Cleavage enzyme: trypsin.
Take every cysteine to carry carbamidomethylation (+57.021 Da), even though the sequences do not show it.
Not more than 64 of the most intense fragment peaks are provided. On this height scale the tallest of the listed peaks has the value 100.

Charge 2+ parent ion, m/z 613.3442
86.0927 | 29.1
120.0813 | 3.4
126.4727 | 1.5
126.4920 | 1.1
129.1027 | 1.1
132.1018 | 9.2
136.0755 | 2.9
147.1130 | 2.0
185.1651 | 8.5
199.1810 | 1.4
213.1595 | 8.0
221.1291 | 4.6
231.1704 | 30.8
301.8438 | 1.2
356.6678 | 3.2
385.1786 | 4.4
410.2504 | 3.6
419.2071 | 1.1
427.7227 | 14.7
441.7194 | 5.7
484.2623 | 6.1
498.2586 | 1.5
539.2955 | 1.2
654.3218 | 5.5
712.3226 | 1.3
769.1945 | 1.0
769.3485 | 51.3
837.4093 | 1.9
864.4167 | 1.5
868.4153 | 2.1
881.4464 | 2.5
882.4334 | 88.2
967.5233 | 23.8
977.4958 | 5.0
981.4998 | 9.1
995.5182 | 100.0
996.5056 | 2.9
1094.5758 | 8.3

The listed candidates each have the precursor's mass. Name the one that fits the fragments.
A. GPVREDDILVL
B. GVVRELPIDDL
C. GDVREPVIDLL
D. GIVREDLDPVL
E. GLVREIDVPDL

A (GPVREDDILVL). The number of matched b and y ions is 12 for A, 2 for B, 4 for C, 5 for D and 2 for E.

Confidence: 99%
Fragment annotation: 132.1018 -> y(1) | 231.1704 -> y(2) | 410.2504 -> b(4) | 539.2955 -> b(5) | 654.3218 -> b(6) | 769.3485 -> b(7) | 385.1786 -> b(7)^2 | 882.4334 -> b(8) | 441.7194 -> b(8)^2 | 995.5182 -> b(9) | 498.2586 -> b(9)^2 | 1094.5758 -> b(10) | 213.1595 -> y(2)-18 | 864.4167 -> b(8)-18 | 977.4958 -> b(9)-18 | 967.5233 -> a(9) | 712.3226 -> int PVREDD